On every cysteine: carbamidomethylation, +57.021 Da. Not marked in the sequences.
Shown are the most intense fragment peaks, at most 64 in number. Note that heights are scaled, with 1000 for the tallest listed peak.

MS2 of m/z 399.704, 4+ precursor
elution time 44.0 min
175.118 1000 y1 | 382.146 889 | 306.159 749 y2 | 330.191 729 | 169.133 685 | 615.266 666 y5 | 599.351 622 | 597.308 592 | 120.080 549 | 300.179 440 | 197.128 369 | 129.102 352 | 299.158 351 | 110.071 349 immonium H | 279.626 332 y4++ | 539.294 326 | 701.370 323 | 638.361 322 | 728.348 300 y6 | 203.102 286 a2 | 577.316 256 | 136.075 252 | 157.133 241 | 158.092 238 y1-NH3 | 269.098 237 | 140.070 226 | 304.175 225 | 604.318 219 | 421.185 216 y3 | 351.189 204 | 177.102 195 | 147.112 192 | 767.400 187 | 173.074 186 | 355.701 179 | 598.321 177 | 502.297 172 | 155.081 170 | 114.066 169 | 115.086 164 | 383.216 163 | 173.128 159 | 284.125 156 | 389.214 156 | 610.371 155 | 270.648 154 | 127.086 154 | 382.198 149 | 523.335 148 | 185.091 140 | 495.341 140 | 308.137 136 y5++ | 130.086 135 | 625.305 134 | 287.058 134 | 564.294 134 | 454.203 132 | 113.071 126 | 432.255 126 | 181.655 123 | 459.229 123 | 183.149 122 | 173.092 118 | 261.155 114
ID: TEDARPVVIGHDMR
Chance of being right: 0.90
PTMs: none
Calculated mass: 1594.7886 Da
Explained intensity: 24%
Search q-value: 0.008
Protein match: Probable phosphomannomutase PmmA (PMM) (Phosphomannose mutase) (pmmA, O86374)
Residues: 43-56
Organism: Mycobacterium tuberculosis
Stretches of unproven order: T1-V8

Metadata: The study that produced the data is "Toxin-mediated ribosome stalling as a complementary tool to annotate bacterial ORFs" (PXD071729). Sample source (organism): Mycobacterium tuberculosis H37Rv. Digestion protease: trypsin. Instrument used: Orbitrap Eclipse.